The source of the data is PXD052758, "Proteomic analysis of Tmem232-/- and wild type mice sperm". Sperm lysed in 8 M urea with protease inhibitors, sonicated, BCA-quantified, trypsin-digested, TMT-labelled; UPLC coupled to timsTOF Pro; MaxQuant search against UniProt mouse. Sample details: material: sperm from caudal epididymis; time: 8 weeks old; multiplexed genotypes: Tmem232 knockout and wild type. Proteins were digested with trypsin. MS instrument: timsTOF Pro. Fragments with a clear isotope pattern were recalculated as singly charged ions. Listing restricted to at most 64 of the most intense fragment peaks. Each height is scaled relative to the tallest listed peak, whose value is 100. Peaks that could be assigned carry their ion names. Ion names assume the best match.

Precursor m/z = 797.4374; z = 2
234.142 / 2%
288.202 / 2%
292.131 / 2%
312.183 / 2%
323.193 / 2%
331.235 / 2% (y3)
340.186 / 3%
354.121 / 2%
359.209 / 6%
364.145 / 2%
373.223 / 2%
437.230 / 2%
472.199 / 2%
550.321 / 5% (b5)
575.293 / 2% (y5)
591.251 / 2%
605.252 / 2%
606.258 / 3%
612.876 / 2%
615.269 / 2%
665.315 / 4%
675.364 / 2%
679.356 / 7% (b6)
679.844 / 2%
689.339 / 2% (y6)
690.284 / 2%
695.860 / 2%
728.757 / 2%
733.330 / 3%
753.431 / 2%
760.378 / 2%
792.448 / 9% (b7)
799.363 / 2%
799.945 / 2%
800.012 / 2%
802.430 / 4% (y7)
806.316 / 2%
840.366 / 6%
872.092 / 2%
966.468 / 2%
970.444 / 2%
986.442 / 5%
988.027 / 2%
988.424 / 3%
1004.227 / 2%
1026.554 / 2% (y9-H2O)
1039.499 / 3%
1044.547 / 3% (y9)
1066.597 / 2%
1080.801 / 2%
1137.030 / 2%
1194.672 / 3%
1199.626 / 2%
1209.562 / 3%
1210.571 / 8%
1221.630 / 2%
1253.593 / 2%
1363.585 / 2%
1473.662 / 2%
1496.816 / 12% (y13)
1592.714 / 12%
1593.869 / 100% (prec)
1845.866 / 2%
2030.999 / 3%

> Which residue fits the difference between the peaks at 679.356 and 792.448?
Measured gap 113.092 versus residue mass 113.084: a match to leucine or isoleucine (L/I).

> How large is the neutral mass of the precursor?
From (m/z − 1.00728) × 2 we get 1592.860 Da.

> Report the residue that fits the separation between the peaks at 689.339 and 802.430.
With a residue mass of 113.084, leucine or isoleucine (L/I) matches the gap of 113.091.

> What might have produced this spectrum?
PPELLEIINEDIAK
Reliability: 99%
Lower-ranked matches: none